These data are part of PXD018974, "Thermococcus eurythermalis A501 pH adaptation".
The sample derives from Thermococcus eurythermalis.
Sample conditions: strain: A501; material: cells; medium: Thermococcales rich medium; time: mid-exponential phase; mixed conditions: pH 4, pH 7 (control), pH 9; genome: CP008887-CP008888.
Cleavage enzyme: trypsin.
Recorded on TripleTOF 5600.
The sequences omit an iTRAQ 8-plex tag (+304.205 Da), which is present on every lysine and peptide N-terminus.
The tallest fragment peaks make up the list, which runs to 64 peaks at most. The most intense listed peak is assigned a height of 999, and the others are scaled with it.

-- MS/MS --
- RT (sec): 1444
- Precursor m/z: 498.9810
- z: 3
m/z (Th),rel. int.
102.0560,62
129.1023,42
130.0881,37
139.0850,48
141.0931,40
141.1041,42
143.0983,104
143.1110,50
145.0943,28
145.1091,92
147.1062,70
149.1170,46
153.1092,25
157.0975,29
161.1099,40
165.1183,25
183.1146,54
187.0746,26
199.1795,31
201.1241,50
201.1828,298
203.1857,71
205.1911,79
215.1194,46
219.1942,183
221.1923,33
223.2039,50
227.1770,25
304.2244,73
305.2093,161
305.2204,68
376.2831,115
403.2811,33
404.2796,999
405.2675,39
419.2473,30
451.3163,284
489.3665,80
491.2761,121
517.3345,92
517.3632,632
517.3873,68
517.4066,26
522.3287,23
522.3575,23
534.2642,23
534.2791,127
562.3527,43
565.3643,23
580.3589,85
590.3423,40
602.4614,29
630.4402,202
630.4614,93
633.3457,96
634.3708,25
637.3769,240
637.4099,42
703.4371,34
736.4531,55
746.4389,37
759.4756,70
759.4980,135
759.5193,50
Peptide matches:
1. VIIEVGEK | 99%
Elemental formula: C54[13C]14H119N15[15N]2O19; Theoretical neutral mass: 1493.9279 Da; Error: -4.5 ppm; Explained intensity: 54%; Backbone bonds with an ion: 7 of 7; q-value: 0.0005; Protein: peptidylprolyl isomerase (TEU_09480, A0A097QVP8); Position in protein: 181-188; Protein's organism: Thermococcus eurythermalis; Order taken from the database: none
Ions assigned: 102.0560 = immonium E, 129.1023 = internal VG-CO, 157.0975 = internal VG, 187.0746 = internal GE, 199.1795 = internal II-CO, 227.1770 = internal II, 305.2093 = intact tag, 376.2831 = a1, 404.2796 = b1, 451.3163 = y1, 489.3665 = a2, 517.3632 = b2, 562.3527 = y2-H2O, 580.3589 = y2, 602.4614 = a3, 630.4402 = b3, 637.3769 = y3, 736.4531 = y4, 759.4980 = b4